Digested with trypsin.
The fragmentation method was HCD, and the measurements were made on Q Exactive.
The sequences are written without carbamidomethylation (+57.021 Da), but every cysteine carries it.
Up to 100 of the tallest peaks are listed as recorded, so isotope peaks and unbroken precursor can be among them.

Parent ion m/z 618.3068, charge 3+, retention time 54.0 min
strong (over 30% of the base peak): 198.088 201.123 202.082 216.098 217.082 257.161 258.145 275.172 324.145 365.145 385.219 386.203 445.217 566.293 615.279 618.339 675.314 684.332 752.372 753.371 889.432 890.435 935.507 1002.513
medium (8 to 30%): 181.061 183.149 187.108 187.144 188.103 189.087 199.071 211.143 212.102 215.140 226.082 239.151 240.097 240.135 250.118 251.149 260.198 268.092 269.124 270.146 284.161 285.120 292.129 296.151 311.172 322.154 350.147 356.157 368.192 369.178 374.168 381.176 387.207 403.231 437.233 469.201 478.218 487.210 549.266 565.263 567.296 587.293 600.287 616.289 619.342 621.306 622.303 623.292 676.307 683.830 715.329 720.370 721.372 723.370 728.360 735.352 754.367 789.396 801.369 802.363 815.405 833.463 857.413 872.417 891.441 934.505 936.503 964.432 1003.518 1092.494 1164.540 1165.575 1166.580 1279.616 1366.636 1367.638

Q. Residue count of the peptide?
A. A total of 15 residues.

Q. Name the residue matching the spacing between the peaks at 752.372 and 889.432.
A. The residue mass of histidine (H) is 137.059, which matches the gap of 137.060.

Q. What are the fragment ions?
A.
275.172: y2
403.231: y3
566.293: y4
752.372: y5
889.432: y6
445.217: y6++
1002.513: y7
1165.575: y8
1279.616: y9
1366.636: y10
683.830: y10++
374.168: b4
257.161: y2-H2O
258.145: y2-NH3
385.219: y3-H2O
386.203: y3-NH3
549.266: y4-NH3
735.352: y5-NH3
872.417: y6-NH3
675.314: y10-NH3++
269.124: b3-H2O
356.157: b4-H2O
365.145: internal-SNY
487.210: internal-HWY
387.207: y3-NH3 isotope
567.296: y4 isotope
684.332: y10++ isotope
753.371: y5 isotope
754.367: y5 2nd isotope
890.435: y6 isotope
891.441: y6 2nd isotope
1003.518: y7 isotope
1166.580: y8 isotope
1367.638: y10 isotope

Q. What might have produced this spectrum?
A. ASQSISNYLHWYQQK, 0.99

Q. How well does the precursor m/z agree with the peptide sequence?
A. We calculate m/z 618.3041, so the error is +4.4 ppm.

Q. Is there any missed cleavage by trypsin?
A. Count: 0.

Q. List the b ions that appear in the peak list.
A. b4.

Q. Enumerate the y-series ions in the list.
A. y2, y3, y4, y5, y6, y7, y8, y9 and y10.